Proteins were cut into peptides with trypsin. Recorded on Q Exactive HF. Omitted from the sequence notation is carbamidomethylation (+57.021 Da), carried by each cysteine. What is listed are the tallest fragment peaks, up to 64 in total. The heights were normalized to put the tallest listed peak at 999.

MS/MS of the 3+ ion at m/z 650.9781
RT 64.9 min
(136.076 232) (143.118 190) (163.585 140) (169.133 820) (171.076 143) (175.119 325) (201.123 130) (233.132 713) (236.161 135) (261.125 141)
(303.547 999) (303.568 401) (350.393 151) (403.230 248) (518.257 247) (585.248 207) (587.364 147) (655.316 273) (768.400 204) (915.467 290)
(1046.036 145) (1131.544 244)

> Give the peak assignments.
a2: 233.13
y1: 175.12
y7: 915.47
y5: 655.32
y3: 403.23
y4: 518.26
y9: 1131.54
y6: 768.40
b2: 261.13
int. SL: 201.12

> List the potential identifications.
M[Oxidation]IEESLTSEFLHDIDR (confidence 99%)

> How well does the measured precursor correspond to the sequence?
Since the calculated m/z is 650.9753, the error works out to +4.3 ppm.

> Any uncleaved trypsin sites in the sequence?
None present.

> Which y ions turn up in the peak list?
y1, y3, y4, y5, y6, y7 and y9.